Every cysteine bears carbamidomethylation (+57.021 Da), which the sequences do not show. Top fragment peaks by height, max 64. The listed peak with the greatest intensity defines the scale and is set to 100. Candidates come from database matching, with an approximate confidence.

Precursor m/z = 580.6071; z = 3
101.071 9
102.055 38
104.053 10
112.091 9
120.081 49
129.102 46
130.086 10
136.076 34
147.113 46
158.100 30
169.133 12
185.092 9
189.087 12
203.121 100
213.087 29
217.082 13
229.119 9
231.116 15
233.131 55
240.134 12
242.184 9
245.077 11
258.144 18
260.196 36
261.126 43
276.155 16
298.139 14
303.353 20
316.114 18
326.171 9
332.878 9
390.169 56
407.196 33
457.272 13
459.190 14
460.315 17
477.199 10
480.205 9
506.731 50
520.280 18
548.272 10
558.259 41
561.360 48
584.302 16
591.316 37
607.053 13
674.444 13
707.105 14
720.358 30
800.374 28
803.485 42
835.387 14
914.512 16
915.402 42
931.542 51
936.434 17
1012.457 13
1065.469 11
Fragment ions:
* 147.113 = y1 +K
* 276.155 = y2 +E
* 407.196 = y3 +M
* 520.280 = y4 +L
* 591.316 = y5 +A
* 720.358 = y6 +E
* 835.387 = y7 +D
* 936.434 = y8 +T
* 1065.469 = y9 +E
* 261.126 = b2 +M(+15.99)I
* 390.169 = b3 +E
* 477.199 = b4 +S
* 129.102 = y1-H2O
* 130.086 = y1-NH3
* 258.144 = y2-H2O
* 326.171 = b3-CH4SO
* 459.190 = b4-H2O
* 558.259 = b5-H2O
* 233.131 = a2
* 316.114 = internal-DEA
* 102.055 = Imm-E
* 104.053 = Imm-M
Shortlist: {"M(+15.99)IESVVETDEALMEK": 0.99}
Chemical formula: C72H122N16O29S2
Matched intensity: 41%
Cleavages seen: 12 of 14
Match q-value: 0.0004
Residues whose order the peaks leave open: M1-I2
Probably co-isolated: MVQEITSIIK [z=2] - b2 231.116, y2 260.196, y4 460.315, y5 561.360, y6 674.444, y7 803.485, y8 931.542

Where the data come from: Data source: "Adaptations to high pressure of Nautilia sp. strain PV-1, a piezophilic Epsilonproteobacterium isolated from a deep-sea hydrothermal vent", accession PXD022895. Organism: Nautilia sp. PV-1. Recorded for this sample: strain: PV-1; material: cells; genome: NZ_CP026530. Digestion enzyme: trypsin. The instrument used was Q Exactive HF.